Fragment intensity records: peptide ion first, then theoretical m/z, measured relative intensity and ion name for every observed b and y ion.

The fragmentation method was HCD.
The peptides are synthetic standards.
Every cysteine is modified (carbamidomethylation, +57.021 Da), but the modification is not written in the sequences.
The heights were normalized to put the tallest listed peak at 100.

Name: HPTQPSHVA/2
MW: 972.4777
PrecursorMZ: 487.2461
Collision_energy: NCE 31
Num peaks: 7
235.1190 75 b(2)
370.1903 48 y(7)^2
393.1881 100 b(7)^2
418.7167 37 y(8)^2
510.2671 44 y(5)
648.3100 71 b(6)
836.4261 48 y(8)

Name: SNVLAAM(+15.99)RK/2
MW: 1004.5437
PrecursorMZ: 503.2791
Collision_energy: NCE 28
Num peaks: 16
147.1128 16 y(1)
202.0822 100 b(2)
296.6654 4 y(5)^2
301.1506 71 b(3)
303.2139 3 y(2)
353.2074 13 y(6)^2
402.7416 24 y(7)^2
414.2347 9 b(4)
450.2493 6 y(3)
459.7631 8 y(8)^2
485.2718 7 b(5)
521.2864 29 y(4)
556.3090 1 b(6)
592.3235 79 y(5)
705.4076 76 y(6)
804.4760 17 y(7)

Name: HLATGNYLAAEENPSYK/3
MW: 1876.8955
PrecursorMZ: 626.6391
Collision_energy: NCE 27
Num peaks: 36
147.1128 3 y(1)
247.6341 1 y(4)^2
251.1503 3 b(2)
297.6534 2 b(6)^2
310.1761 4 y(2)
322.1874 2 b(3)
379.1850 22 b(7)^2
397.2082 2 y(3)
423.2350 2 b(4)
433.6982 1 y(7)^2
435.7271 27 b(8)^2
469.2167 3 y(8)^2
471.2456 18 b(9)^2
480.2565 3 b(5)
494.2609 22 y(4)
504.7353 3 y(9)^2
506.7642 4 b(10)^2
561.2773 1 y(10)^2
571.2855 1 b(11)^2
594.2994 54 b(6)
608.3038 13 y(5)
737.3464 25 y(6)
741.3546 1 b(14)^2
757.3628 100 b(7)
784.8706 1 b(15)^2
866.3890 33 y(7)
866.4023 33 b(16)^2
870.4468 19 b(8)
937.4261 50 y(8)
941.4839 11 b(9)
1008.4633 66 y(9)
1012.5211 4 b(10)
1121.5474 4 y(10)
1141.5636 1 b(11)
1270.6062 1 b(12)
1384.6492 1 b(13)

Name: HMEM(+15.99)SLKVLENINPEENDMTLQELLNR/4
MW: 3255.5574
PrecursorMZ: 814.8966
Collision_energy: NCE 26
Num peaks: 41
175.1190 15 y(1)
289.1619 40 y(2)
386.7192 7 y(6)^2
402.2459 37 y(3)
443.2613 11 y(7)^2
486.7357 3 b(8)^2
493.7851 4 y(8)^2
515.3300 31 y(4)
519.2584 2 b(13)^3
543.2777 7 b(9)^2
545.1847 3 b(4)
559.3054 5 y(9)^2
607.7990 7 b(10)^2
644.3726 50 y(5)
664.8205 12 b(11)^2
713.9944 23 b(18)^3
721.3625 27 b(12)^2
745.3008 10 b(6)
772.4312 88 y(6)
778.3840 100 b(13)^2
791.3571 16 b(20)^3
826.9104 5 b(14)^2
851.4092 7 y(14)^2
885.5153 46 y(7)
891.4317 24 b(15)^2
914.7521 8 b(23)^3
955.9529 17 b(16)^2
972.4641 3 b(8)
986.5629 42 y(8)
1012.9744 5 b(17)^2
1070.4879 36 b(18)^2
1085.5482 5 b(9)
1117.6034 15 y(9)
1136.0082 8 b(19)^2
1186.5320 8 b(20)^2
1232.6304 4 y(10)
1243.0740 5 b(21)^2
1346.6732 6 y(11)
1441.7178 3 b(12)
1475.7158 4 y(12)
1555.7607 4 b(13)

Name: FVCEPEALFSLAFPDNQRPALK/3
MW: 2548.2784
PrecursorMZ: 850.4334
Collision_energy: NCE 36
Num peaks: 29
147.1128 5 y(1)
247.1441 28 b(2)
260.1969 3 y(2)
407.1747 21 b(3)
413.7483 2 y(7)^2
428.2867 10 y(4)
471.2618 1 y(8)^2
519.7881 15 y(9)^2
536.2173 4 b(4)
584.3879 5 y(5)
593.3224 7 y(10)^2
628.8409 3 y(11)^2
685.3830 1 y(12)^2
712.4464 5 y(6)
802.4332 3 y(14)^2
826.4894 40 y(7)
833.3498 6 b(7)
858.9752 1 y(15)^2
894.4938 2 y(16)^2
941.5163 9 y(8)
946.4339 4 b(8)
1007.5414 4 y(18)^2
1038.5691 100 y(9)
1185.6375 39 y(10)
1256.6746 38 y(11)
1369.7587 13 y(12)
1456.7906 24 y(13)
1603.8591 16 y(14)
1716.9431 4 y(15)

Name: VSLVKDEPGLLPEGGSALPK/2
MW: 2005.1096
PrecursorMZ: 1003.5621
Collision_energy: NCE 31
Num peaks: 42
147.1128 8 y(1)
187.1077 6 b(2)
244.1656 94 y(2)
300.1918 40 b(3)
357.2496 10 y(3)
399.2602 23 b(4)
428.2867 4 y(4)
515.3188 4 y(5)
519.7951 1 b(10)^2
527.3552 5 b(5)
572.3402 5 y(6)
618.3533 1 y(13)^2
629.3617 13 y(7)
642.3821 31 b(6)
682.8746 1 y(14)^2
740.3881 2 y(15)^2
758.4043 3 y(8)
771.4247 58 b(7)
789.9223 2 b(16)^2
804.4356 32 y(16)^2
825.4409 4 b(17)^2
853.9698 15 y(17)^2
855.4570 85 y(9)
868.4775 4 b(8)
881.9829 2 b(18)^2
910.5118 7 y(18)^2
925.4989 2 b(9)
954.0278 5 y(19)^2
968.5411 25 y(10)
1038.5830 13 b(10)
1081.6252 4 y(11)
1138.6466 8 y(12)
1151.6670 37 b(11)
1235.6995 100 y(13)
1364.7421 24 y(14)
1377.7625 4 b(13)
1434.7838 1 b(14)
1479.7689 33 y(15)
1491.8053 1 b(15)
1607.8639 16 y(16)
1649.8745 5 b(17)
1762.9585 12 b(18)

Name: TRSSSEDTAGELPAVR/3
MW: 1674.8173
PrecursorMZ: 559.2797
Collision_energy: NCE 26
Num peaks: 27
175.1190 9 y(1)
221.6423 14 y(4)^2
258.1561 2 b(2)
278.1843 3 y(5)^2
324.6510 2 b(6)^2
345.2245 3 y(3)
382.1645 4 b(7)^2
432.6883 19 b(8)^2
442.2773 100 y(4)
468.2069 6 b(9)^2
496.7176 8 b(10)^2
519.2521 2 b(5)
555.3613 31 y(5)
561.2389 10 b(11)^2
617.7809 2 b(12)^2
648.2947 12 b(6)
684.4039 15 y(6)
741.4254 76 y(7)
751.3601 2 b(15)^2
763.3217 20 b(7)
812.4625 12 y(8)
864.3694 26 b(8)
913.5101 2 y(9)
935.4065 14 b(9)
992.4279 8 b(10)
1121.4706 21 b(11)
1234.5546 4 b(12)

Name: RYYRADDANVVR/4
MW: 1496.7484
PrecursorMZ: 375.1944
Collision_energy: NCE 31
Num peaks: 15
137.5973 1 y(2)^2
175.1190 26 y(1)
187.1315 1 y(3)^2
274.1874 35 y(2)
275.8049 1 b(6)^3
320.1717 5 b(2)
337.8263 1 b(8)^3
355.6903 1 b(5)^2
373.2558 11 y(3)
413.2037 21 b(6)^2
470.7172 100 b(7)^2
483.2350 1 b(3)
487.2987 4 y(4)
506.2358 19 b(8)^2
563.2573 17 b(9)^2

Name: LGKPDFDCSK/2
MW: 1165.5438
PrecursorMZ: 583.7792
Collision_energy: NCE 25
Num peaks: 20
147.1128 3 y(1)
171.1128 1 b(2)
234.1448 1 y(2)
299.2078 16 b(3)
394.1755 6 y(3)
396.2605 1 b(4)
434.6789 2 y(7)^2
498.7264 21 y(8)^2
509.2024 2 y(4)
511.2875 3 b(5)
527.2371 12 y(9)^2
656.2708 7 y(5)
658.3559 1 b(6)
771.2978 2 y(6)
773.3828 4 b(7)
868.3505 100 y(7)
933.4135 1 b(8)
996.4455 1 y(8)
1020.4455 2 b(9)
1053.4669 2 y(9)

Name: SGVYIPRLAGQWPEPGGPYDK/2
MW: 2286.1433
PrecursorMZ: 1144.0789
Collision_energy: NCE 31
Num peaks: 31
147.1128 4 y(1)
244.1292 14 b(3)
262.1397 8 y(2)
407.1925 15 b(4)
425.2031 1 y(3)
520.2766 4 b(5)
522.2559 19 y(4)
579.2773 12 y(5)
636.2988 7 y(6)
637.2960 1 y(11)^2
733.3515 100 y(7)
773.4304 4 b(7)
862.3941 4 y(8)
884.4443 9 y(16)^2
886.5145 2 b(8)
940.9863 4 y(17)^2
957.5516 7 b(9)
959.4469 30 y(9)
1014.5731 3 b(10)
1022.5180 2 y(18)^2
1071.0261 1 b(20)^2
1142.6317 16 b(11)
1328.7109 29 b(12)
1401.6433 1 y(13)
1425.7638 3 b(13)
1554.8064 47 b(14)
1651.8591 1 b(15)
1708.8806 4 b(16)
1765.9020 6 b(17)
1767.8813 11 y(16)
1880.9653 1 y(17)